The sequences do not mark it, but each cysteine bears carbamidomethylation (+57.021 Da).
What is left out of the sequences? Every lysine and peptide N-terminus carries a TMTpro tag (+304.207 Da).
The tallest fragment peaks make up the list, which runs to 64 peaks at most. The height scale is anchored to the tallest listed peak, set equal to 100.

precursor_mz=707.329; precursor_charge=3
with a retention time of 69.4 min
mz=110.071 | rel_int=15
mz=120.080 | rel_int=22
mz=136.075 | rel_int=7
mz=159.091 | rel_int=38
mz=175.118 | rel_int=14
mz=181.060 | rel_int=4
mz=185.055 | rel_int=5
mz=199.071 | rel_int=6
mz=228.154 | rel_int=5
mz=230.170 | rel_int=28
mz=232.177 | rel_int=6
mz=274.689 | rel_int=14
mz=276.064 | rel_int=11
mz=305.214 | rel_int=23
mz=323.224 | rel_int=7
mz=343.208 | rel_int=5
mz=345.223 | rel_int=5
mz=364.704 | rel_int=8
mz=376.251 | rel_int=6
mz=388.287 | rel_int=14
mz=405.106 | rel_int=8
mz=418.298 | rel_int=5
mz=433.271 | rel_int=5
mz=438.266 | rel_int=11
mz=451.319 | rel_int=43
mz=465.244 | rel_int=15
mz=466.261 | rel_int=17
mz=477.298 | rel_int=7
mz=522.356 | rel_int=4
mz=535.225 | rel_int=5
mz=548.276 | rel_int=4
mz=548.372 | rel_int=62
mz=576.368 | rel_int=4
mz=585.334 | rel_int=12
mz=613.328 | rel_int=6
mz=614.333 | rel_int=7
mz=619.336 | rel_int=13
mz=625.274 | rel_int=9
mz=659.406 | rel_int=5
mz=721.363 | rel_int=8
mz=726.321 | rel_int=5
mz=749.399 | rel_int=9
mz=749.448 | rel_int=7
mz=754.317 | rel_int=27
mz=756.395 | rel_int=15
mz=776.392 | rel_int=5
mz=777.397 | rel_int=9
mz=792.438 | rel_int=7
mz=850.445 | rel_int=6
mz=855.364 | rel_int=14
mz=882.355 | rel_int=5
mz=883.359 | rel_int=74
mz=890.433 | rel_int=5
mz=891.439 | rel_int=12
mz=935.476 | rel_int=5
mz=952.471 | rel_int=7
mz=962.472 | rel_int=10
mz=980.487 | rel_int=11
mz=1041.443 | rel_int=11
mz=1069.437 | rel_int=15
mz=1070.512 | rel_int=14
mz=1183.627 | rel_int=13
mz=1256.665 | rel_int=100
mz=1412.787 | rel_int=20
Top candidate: CCEEWVCDEPK
Match confidence: 99%
Mods: only the fixed ones
Backbone bonds with an ion: 9 of 10
Protein match: CCN family member 2 (Ccn2, P29268)
Ions assigned: 159.09: Imm-W, 274.69: y2^2, 305.21: intact tag, 405.11: int CDE, 451.32: y1, 465.24: b1, 548.37: y2, 625.27: b2, 659.41: y3-H2O, 726.32: a3, 754.32: b3, 792.44: y4, 855.36: a4, 883.36: b4, 952.47: y5, 1041.44: a5, 1069.44: b5

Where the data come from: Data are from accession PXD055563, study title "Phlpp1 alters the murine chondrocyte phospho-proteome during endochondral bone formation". Species sampled: Mus musculus. Conditions of this sample: material: chondrocytes; extract: total protein (unenriched); fraction: 02. Protease used: trypsin. Spectra from Orbitrap Fusion Lumos.